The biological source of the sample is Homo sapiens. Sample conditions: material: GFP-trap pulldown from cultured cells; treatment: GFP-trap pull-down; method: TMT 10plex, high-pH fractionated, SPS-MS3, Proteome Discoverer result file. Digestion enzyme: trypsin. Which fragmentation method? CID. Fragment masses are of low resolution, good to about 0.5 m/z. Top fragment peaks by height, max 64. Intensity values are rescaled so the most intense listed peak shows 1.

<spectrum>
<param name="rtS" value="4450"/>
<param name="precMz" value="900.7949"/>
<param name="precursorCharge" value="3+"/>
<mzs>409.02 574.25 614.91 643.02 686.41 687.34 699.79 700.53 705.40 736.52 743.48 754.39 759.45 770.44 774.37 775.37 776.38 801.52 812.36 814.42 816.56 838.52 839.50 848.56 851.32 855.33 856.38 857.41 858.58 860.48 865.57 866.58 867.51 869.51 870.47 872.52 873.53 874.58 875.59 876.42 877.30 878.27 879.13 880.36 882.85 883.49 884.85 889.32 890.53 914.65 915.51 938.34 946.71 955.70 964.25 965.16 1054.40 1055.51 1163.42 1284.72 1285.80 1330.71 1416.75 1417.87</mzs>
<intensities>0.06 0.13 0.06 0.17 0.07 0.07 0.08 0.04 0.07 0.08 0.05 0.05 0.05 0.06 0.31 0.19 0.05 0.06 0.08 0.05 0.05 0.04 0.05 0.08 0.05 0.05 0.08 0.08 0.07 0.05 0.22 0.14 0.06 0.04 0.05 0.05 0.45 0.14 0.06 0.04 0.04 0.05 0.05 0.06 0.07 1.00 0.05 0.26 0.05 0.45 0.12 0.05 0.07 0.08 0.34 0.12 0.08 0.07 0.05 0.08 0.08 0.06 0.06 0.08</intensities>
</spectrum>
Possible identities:
#1 [+229.1629]-NEMGIPQQTTSPENAGPQNTK[+229.1629] (90%)
Mods: a TMT 6/10/11-plex tag on the N-terminus and a TMT 6/10/11-plex tag on K21; Formula: C107[13C]8H188N30[15N]2O40S; Theoretical neutral mass: 2699.3590 Da; Intensity explained: 35%; Protein's organism: Homo sapiens; Order not shown by the fragments: N1-I5, P6-T10, P12-A15, P17-K21
Fragment matches: 873.53 is y6; 914.65 is b15++; 964.25 is y16++; 774.37 is b5; 775.37 is b5 iso1; 643.02 is y10++; 874.58 is y6 iso1; 574.25 is y3-NH3; 1284.72 is y10; 686.41 is y11++; 1416.75 is b11; 816.56 is y5